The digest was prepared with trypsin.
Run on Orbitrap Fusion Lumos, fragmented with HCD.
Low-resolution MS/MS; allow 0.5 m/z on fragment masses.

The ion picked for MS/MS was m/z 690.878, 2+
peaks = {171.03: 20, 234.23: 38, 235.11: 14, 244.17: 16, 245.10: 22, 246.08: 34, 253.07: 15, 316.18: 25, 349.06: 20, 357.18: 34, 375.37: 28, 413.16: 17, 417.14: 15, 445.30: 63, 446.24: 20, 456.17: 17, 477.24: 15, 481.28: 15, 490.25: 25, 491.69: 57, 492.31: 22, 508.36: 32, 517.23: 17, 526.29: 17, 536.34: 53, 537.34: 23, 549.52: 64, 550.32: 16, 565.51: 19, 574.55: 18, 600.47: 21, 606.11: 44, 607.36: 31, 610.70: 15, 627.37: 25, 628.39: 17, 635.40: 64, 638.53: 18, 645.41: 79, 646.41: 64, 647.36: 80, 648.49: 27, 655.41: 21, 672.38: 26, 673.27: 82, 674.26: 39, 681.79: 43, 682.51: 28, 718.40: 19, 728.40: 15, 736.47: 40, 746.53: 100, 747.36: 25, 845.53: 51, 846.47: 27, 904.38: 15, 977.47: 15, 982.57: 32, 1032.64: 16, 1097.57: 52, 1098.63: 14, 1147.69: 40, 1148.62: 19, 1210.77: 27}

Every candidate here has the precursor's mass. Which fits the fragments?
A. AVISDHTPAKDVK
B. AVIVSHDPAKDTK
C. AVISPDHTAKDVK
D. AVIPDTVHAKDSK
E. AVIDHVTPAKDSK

AVIDHVTPAKDSK, candidate E.

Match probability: 99%
Fragment annotation: 171.03 b2, 234.23 y2, 477.24 y4, 491.69 y9++, 508.36 a5, 536.34 b5, 537.34 b5 13C, 549.52 y10++, 574.55 b11++, 606.11 y11++, 627.37 y6-H2O, 635.40 b6, 645.41 y6, 655.41 y12++, 681.79 precursor-H2O++, 718.40 b7-H2O, 728.40 y7-H2O, 736.47 b7, 746.53 y7, 747.36 y7 13C, 845.53 y8, 846.47 y8 13C, 982.57 y9, 1032.64 b10, 1097.57 y10, 1098.63 y10 13C, 1147.69 b11, 1148.62 b11 13C, 1210.77 y11